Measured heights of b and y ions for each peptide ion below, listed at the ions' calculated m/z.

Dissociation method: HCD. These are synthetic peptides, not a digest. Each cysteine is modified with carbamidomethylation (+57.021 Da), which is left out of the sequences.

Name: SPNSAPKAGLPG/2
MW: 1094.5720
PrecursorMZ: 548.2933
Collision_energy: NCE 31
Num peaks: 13
173.092 100 y2
185.092 9 b2
299.135 5 b3
386.167 5 b4
457.204 8 b5
504.777 8 y11²⁺
639.382 22 y7
710.420 6 y8
753.389 2 b8
797.452 5 y9
810.410 4 b9
911.495 9 y10
923.495 30 b10

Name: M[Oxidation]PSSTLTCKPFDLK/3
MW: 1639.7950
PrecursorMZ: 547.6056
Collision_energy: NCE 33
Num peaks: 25
147.113 45 y1
245.095 17 b2
260.197 100 y2
310.176 4 y5²⁺
332.127 3 b3
374.224 3 y6²⁺
375.224 7 y3
419.159 2 b4
454.239 9 y7²⁺
504.763 23 y8²⁺
520.207 3 b5
522.292 6 y4
561.305 11 y9²⁺
611.829 10 y10²⁺
619.345 68 y5
633.291 5 b6
655.345 12 y11²⁺
691.310 5 b12²⁺
698.861 18 y12²⁺
734.339 2 b7
747.387 21 y13²⁺
907.471 13 y7
1008.518 16 y8
1119.517 2 b10
1121.602 5 y9

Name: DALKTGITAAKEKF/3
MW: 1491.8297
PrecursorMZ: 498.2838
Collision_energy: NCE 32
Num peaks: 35
166.086 77 y1
187.071 83 b2
276.163 10 y4²⁺
293.663 2 b6²⁺
294.181 46 y2
300.155 22 b3
311.682 30 y5²⁺
347.200 44 y6²⁺
350.205 3 b7²⁺
397.724 76 y7²⁺
400.729 13 b8²⁺
423.224 37 y3
428.250 14 b4
454.266 10 y8²⁺
482.777 11 y9²⁺
529.298 18 b5
533.301 52 y10²⁺
551.319 52 y4
586.320 85 b6
597.348 90 y11²⁺
600.335 12 b12²⁺
622.356 100 y5
653.890 41 y12²⁺
664.383 20 b13²⁺
689.409 4 y13²⁺
693.393 82 y6
699.404 53 b7
794.441 70 y7
800.451 17 b8
871.488 7 b9
907.525 2 y8
942.525 5 b10
964.546 10 y9
1065.594 19 y10
1070.620 2 b11

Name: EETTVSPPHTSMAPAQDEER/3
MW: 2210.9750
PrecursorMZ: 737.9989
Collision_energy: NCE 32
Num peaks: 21
175.119 11 y1
259.092 25 b2
304.162 11 y2
422.693 17 y7²⁺
433.204 22 y3
548.231 7 y4
676.290 6 y5
686.302 14 y12²⁺
734.828 14 y13²⁺
747.327 16 y6
783.354 100 y14²⁺
826.870 39 y15²⁺
844.380 52 y7
915.417 15 y8
977.452 10 y18²⁺
978.453 7 b9
1046.457 11 y9
1133.489 29 y10
1234.537 28 y11
1371.596 9 y12
1468.649 23 y13

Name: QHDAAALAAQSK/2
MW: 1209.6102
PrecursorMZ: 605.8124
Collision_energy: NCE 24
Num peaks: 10
234.145 33 y2
266.125 33 b2
433.241 33 y4
504.278 50 y5
541.783 33 y11²⁺
617.362 50 y6
688.399 83 y7
759.436 50 y8
830.473 33 y9
945.500 100 y10

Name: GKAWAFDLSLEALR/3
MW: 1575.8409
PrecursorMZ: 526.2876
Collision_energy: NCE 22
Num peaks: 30
175.119 6 y1
186.124 7 b2
244.645 2 y4²⁺
288.203 8 y2
301.187 23 y5²⁺
331.176 3 b6²⁺
344.703 15 y6²⁺
359.240 35 y3
388.690 8 b7²⁺
401.245 7 y7²⁺
443.240 6 b4
445.232 8 b8²⁺
458.759 2 y8²⁺
488.283 100 y4
488.748 12 b9²⁺
514.277 11 b5
532.293 2 y9²⁺
545.290 4 b10²⁺
567.811 1 y10²⁺
601.367 58 y5
609.811 3 b11²⁺
645.330 2 b12²⁺
661.346 8 b6
688.399 64 y6
776.373 43 b7
801.483 7 y7
889.457 21 b8
916.510 7 y8
976.489 20 b9
1089.573 3 b10

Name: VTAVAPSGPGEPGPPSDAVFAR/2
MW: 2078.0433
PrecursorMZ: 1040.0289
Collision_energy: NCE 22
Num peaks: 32
175.119 3 y1
246.156 2 y2
272.160 3 b3
371.229 7 b4
393.224 5 y3
442.266 22 b5
492.293 1 y4
539.319 1 b6
563.330 2 y5
626.351 3 b7
683.372 8 b8
698.846 1 y14²⁺
727.357 2 y15²⁺
819.400 100 y17²⁺
837.446 2 b10
854.918 38 y18²⁺
862.442 1 y8
904.452 7 y19²⁺
939.971 7 y20²⁺
959.495 5 y9
966.489 37 b11
1016.516 1 y10
1113.569 60 y11
1120.563 3 b13
1242.611 2 y12
1396.686 12 y14
1453.707 6 y15
1540.739 3 y16
1637.792 41 y17
1686.833 2 b19
1708.829 7 y18
1904.939 1 b21

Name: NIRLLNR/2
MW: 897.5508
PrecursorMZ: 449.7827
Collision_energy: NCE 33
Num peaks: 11
175.119 100 y1
228.134 11 b2
289.162 16 y2
336.219 7 y5²⁺
384.235 17 b3
402.246 25 y3
497.319 14 b4
515.330 55 y4
610.404 22 b5
671.431 4 y5
724.446 41 b6

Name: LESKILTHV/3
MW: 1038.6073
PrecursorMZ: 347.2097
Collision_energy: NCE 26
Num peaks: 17
118.086 11 y1
229.634 2 b4²⁺
243.134 20 b2
255.145 80 y2
291.684 2 y5²⁺
330.166 2 b3
355.732 27 y6²⁺
356.193 59 y3
399.248 62 y7²⁺
458.261 14 b4
463.769 64 y8²⁺
469.277 100 y4
571.345 9 b5
582.361 88 y5
710.456 11 y6
785.477 2 b7
797.488 4 y7

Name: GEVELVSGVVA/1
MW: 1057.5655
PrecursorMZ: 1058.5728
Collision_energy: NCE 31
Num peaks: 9
187.071 24 b2
189.123 10 y2
286.140 77 b3
415.182 72 b4
528.266 100 b5
627.335 46 b6
714.367 14 b7
771.388 75 b8
870.457 33 b9

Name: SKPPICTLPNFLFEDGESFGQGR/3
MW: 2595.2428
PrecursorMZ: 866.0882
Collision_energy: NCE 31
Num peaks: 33
175.119 14 y1
216.134 47 b2
232.140 24 y2
313.187 2 b3
360.199 6 y3
417.220 47 y4
497.773 1 b9²⁺
523.324 4 b5
554.795 4 b10²⁺
564.289 35 y5
614.765 4 y11²⁺
628.329 16 b11²⁺
651.321 77 y6
683.354 15 b6
684.871 3 b12²⁺
780.363 21 y7
784.402 7 b7
837.385 100 y8
850.389 2 y15²⁺
897.486 38 b8
952.412 90 y9
994.539 2 b9
1081.454 73 y10
1108.582 31 b10
1183.062 2 b21²⁺
1191.065 6 y21²⁺
1228.523 89 y11
1255.650 30 b11
1341.607 14 y12
1368.734 15 b12
1488.675 3 y13
1515.803 3 b13
1699.771 3 y15

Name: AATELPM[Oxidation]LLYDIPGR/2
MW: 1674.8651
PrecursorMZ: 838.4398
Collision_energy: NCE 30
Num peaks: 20
143.081 4 b2
175.119 4 y1
244.129 14 b3
329.193 55 y3
373.172 29 b4
442.277 35 y4
486.256 11 b5
557.304 11 y5
583.309 3 b6
595.816 54 y10²⁺
652.358 10 y11²⁺
720.367 24 y6
730.344 3 b7
833.452 21 y7
843.428 3 b8
946.536 13 y8
1093.571 6 y9
1190.624 100 y10
1303.708 7 y11
1432.750 3 y12

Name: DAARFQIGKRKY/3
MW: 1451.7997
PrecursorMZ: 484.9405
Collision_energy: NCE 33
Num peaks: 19
182.081 40 y1
187.071 45 b2
310.176 15 y2
326.200 25 y5²⁺
345.172 20 b6²⁺
382.742 15 y6²⁺
414.210 15 b4
466.277 10 y3
520.306 5 y8²⁺
561.278 15 b5
572.323 10 b10²⁺
594.372 15 y4
598.357 15 y9²⁺
633.875 100 y10²⁺
636.370 15 b11²⁺
651.394 90 y5
669.394 15 y11²⁺
689.337 50 b6
764.478 20 y6

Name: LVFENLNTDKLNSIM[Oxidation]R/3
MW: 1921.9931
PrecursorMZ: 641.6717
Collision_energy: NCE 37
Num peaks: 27
175.119 34 y1
213.160 100 b2
322.154 12 y2
360.228 4 b3
375.202 1 y6²⁺
435.238 9 y3
439.250 8 y7²⁺
489.271 1 b4
496.763 5 y8²⁺
522.270 25 y4
547.287 9 y9²⁺
603.314 3 b5
604.309 21 y10²⁺
636.313 51 y5
644.351 1 b11²⁺
660.851 18 y11²⁺
717.872 25 y12²⁺
749.397 41 y6
782.393 18 y13²⁺
855.928 20 y14²⁺
877.492 24 y7
905.462 3 y15²⁺
992.519 18 y8
1093.567 20 y9
1207.610 23 y10
1320.694 5 y11
1434.737 2 y12